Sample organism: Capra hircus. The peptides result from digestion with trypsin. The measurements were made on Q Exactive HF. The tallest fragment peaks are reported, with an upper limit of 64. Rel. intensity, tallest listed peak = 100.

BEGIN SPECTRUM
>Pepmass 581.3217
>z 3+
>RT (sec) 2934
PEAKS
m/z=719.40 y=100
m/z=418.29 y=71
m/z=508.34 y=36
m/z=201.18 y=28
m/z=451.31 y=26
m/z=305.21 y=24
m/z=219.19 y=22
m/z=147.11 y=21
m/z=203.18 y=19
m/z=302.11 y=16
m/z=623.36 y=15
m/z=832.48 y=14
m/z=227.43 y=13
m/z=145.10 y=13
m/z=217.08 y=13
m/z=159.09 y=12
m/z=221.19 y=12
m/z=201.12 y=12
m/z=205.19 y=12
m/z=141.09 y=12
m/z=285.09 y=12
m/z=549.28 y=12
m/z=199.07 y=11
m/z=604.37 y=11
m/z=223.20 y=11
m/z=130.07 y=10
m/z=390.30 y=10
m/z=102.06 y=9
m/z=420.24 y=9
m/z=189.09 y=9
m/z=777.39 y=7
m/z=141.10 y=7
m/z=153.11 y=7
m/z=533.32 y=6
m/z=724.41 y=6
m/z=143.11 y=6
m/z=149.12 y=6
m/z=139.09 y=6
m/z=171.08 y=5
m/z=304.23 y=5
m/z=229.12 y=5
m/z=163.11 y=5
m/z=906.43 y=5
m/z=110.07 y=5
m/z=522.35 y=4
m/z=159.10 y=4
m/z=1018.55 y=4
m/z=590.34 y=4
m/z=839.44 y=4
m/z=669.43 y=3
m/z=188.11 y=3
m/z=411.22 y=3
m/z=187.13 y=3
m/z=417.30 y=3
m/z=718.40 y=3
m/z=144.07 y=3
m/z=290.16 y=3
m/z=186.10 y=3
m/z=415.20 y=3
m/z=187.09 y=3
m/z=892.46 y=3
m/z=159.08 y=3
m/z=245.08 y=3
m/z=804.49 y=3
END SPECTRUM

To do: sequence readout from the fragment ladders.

The precursor at m/z 581.3217 with charge 3+ has a neutral mass of 1740.943 Da.

y fragments, read from the C-terminus, starting with one water and one proton (19.018):
y1 451.31: +432.29 = K(+304.21)
y2 508.34: +57.03 = G
y3 623.36: +115.02 = D
y4 724.41: +101.05 = T
y5 839.44: +115.03 = D
The gap from the last y ion to the whole peptide (MH+) is 902.51, which corresponds to a stretch that the mass alone does not identify

b series | from N-terminus | start H+ (1.007):
b1 418.29: +417.28 = L/I with the terminal +304.21
b2 604.37: +186.08 = W
b3 719.40: +115.03 = D
b4 832.48: +113.08 = L/I
b 1018.55: +186.07 = a gap that fits W, or A + D, or E + G (order open)

Between the cleavages of b 832.48 and y 839.44, by the precursor mass: 71.04 = A

Spectrum assigned to [+304.2054]-IWDLADTDGK[+304.2054] (calc. 1740.951 Da). These steps cannot tell L from I.

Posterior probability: 99%
Peak assignments:
719.40: b3
418.29: b1
508.34: y2
451.31: y1
305.21: intact tag
302.11: internal WD
623.36: y3
832.48: b4
217.08: internal DT
159.09: immonium W
201.12: internal DL-CO
199.07: internal DT-H2O
604.37: b2
390.30: a1
189.09: internal DT-CO
724.41: y4
229.12: internal DL
1018.55: b6
839.44: y5
411.22: y5-H2O^2
892.46: y6-H2O
804.49: a4